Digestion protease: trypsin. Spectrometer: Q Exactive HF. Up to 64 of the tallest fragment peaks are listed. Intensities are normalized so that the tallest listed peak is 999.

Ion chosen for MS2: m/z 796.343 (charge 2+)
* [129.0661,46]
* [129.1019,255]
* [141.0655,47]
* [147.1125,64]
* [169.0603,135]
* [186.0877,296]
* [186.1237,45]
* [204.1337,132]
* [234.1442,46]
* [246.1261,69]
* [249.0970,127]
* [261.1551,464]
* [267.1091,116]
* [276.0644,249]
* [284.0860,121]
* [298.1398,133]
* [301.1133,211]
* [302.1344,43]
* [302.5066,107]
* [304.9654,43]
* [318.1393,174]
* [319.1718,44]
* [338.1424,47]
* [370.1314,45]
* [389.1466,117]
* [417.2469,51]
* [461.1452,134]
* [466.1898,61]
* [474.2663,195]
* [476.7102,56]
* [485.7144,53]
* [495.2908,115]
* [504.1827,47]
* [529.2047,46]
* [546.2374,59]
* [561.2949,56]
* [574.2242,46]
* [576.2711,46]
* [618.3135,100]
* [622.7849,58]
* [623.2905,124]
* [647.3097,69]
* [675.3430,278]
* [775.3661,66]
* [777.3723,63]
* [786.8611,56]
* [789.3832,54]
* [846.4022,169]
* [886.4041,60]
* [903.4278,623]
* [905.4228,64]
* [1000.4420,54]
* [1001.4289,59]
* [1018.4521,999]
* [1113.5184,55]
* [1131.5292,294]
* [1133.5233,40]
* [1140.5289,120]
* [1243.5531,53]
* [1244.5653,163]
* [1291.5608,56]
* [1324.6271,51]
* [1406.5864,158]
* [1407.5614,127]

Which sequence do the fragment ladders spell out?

The precursor appears at m/z 796.343 with charge 2+; its neutral mass is 1590.671 Da.

y series | from C-terminus | start H2O + H+ (19.018):
y1 147.1125: +128.0947 = K
y2 204.1337: +57.0212 = G
y3 261.1551: +57.0214 = G
y? 417.2469: +156.0918 = a gap, perhaps R, or G + V
y? 474.2663: +57.0194 = G
y? 561.2949: +87.0286 = S
y? 618.3135: +57.0186 = G
y? 675.3430: +57.0295 = G
y? 789.3832: +114.0402 = N
y? 846.4022: +57.0190 = G
y? 903.4278: +57.0256 = G
y? 1018.4521: +115.0243 = D
y? 1131.5292: +113.0771 = L/I
y? 1291.5608: +160.0316 = C(+57.02)
y? 1406.5864: +115.0256 = D
End of the y ladder to MH+: 185.09 = a gap, perhaps A + N, or G + Q

With a proton (1.007) as the starting point, the b ladder from the N-terminus reads:
b2 186.0877: +185.0804 = a gap, perhaps A + N, or G + Q
b3 301.1133: +115.0256 = D
b4 461.1452: +160.0319 = C(+57.02)
b5 574.2242: +113.0790 = L/I

Result: <gap 185.0804>DC[Carbamidomethyl]LDGGNGGSG<gap 156.0918>GGK, incomplete where a mass is shown. Read L as L or I.

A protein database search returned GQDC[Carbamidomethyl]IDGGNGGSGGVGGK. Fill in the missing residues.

185.0804 Da is GQ, whose residues add up to 185.080.
156.0918 Da is GV, whose residues add up to 156.090.
Calculated mass 1590.669 Da; observed 1590.671 Da.

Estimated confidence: 0.99
Peak identities: 147.1125 is y1+, 204.1337 is y2+, 261.1551 is y3+, 417.2469 is y5+, 474.2663 is y6+, 561.2949 is y7+, 618.3135 is y8+, 675.3430 is y9+, 789.3832 is y10+, 846.4022 is y11+, 903.4278 is y12+, 1018.4521 is y13+, 1131.5292 is y14+, 1291.5608 is y15+, 1406.5864 is y16+, 186.0877 is b2+, 301.1133 is b3+, 461.1452 is b4+, 574.2242 is b5+, 129.1019 is y1-H2O+, 186.1237 is y2-H2O+, 886.4041 is y12-NH3+, 1000.4420 is y13-H2O+, 1001.4289 is y13-NH3+, 1113.5184 is y14-H2O+, 169.0603 is b2-NH3+, 284.0860 is b3-NH3+, 276.0644 is internal-DC[Carbamidomethyl], 389.1466 is internal-DC[Carbamidomethyl]I